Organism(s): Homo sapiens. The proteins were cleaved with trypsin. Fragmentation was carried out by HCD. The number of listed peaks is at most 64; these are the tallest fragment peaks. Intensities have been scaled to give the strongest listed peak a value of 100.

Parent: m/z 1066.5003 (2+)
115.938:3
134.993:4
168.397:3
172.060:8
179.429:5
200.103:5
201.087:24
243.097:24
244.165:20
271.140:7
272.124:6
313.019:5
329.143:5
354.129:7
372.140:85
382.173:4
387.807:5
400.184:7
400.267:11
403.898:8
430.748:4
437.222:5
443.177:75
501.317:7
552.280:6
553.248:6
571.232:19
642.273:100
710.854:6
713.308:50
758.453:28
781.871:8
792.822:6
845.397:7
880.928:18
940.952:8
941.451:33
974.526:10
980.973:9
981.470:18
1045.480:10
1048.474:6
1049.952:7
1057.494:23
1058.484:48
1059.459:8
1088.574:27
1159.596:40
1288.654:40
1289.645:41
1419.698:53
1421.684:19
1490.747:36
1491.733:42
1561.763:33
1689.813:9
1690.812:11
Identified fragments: 244.165 = y2 +PK | 400.267 = y3 +R | 501.317 = y4 +T | 758.453 = y7 +GSL | 974.526 = y9 +SE | 1088.574 = y10 +N | 1159.596 = y11 +A | 1288.654 = y12 +E | 1419.698 = y13 +M | 1490.747 = y14 +A | 1561.763 = y15 +A | 1689.813 = y16 +Q | 880.928 = y17++ +A | 980.973 = y19++ +AE | 172.060 = b1 +(ac)-E | 243.097 = b2 +A | 372.140 = b3 +E | 443.177 = b4 +A | 571.232 = b5 +Q | 642.273 = b6 +A | 713.308 = b7 +A | 354.129 = b3-H2O | 1057.494 = prec-H2O++ | 200.103 = int(AQ) | 201.087 = int(AE) | 271.140 = int(AQA) | 272.124 = int(AEA) | 329.143 = int(EAQ) | 400.184 = int(AEAQ) | 981.470 = y19++ isotope | 1690.812 = y16 isotope
Assignment: (ac)-EAEAQAAMEANSEGSLTRPK
Estimated probability: 99%
Modified residues: acetylation on the N-terminus; Elemental formula: C86H142N26O35S; Monoisotopic mass: 2130.9852 Da; Explained intensity: 73%; Protein match: Complexin-1 (CPLX1, O14810); Measured neutral mass: 2130.986 Da